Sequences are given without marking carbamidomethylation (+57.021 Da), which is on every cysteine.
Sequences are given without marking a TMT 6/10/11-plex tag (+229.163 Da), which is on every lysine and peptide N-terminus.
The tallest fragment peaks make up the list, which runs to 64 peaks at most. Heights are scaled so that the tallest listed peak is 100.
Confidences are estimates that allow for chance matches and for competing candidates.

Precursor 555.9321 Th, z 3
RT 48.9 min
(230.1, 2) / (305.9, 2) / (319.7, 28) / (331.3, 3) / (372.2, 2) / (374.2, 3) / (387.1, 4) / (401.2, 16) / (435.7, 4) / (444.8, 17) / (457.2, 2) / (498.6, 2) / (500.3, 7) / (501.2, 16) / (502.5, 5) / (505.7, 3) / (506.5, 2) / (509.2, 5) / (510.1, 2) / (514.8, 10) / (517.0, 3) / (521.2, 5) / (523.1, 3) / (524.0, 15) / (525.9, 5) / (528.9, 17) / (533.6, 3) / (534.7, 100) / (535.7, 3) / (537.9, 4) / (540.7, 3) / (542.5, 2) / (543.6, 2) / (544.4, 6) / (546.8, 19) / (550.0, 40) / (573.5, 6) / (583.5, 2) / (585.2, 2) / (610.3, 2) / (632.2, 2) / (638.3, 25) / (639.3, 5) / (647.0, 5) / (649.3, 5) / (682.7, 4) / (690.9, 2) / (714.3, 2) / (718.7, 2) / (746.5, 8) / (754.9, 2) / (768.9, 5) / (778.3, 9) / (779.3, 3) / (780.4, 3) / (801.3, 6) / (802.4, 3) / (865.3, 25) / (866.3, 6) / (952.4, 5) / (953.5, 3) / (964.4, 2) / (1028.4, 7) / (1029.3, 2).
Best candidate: AAEHYSEQM[Oxidation]AQR
Probability correct: 99%
Mods: oxidation on M9; Monoisotopic mass: 1664.7780 Da; Mass error: -2.1 ppm; Share of listed intensity explained: 47%; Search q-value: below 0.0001; Protein: RCG28487 (Gbp7, A6HW64); Organism: Rattus norvegicus; Order not shown by the fragments: A1-A2, A10-Q11
Assigned peaks: y3 at 374.2 | y4 at 521.2 | y5 at 649.3 | y6 at 778.3 | y7 at 865.3 | y8 at 1028.4 | y8^2 at 514.8 | b2 at 372.2 | b3 at 501.2 | b4 at 638.3 | b4^2 at 319.7 | b5 at 801.3 | b5^2 at 401.2 | b6^2 at 444.8 | b7^2 at 509.2 | b11^2 at 746.5 | parent-H2O^3 at 550.0 | b4+i at 639.3 | y6+i at 779.3 | b5+i at 802.4 | y7+i at 866.3 | y8+i at 1029.3

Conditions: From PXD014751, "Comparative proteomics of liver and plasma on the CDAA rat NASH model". Sample species: Rattus norvegicus. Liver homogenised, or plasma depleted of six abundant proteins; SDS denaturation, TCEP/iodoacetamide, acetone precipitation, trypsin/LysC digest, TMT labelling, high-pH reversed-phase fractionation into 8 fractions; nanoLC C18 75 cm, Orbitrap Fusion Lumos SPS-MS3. Recorded for this sample: strain: Han Wistar (RjHan:WI); time: 12 weeks on diet; diet: CDAA and CSAA animals mixed in one TMT plex. The protease here was trypsin. Fragmentation by CID; spectra measured on Orbitrap Fusion Lumos. MS2 resolution: low (0.5 m/z tolerance).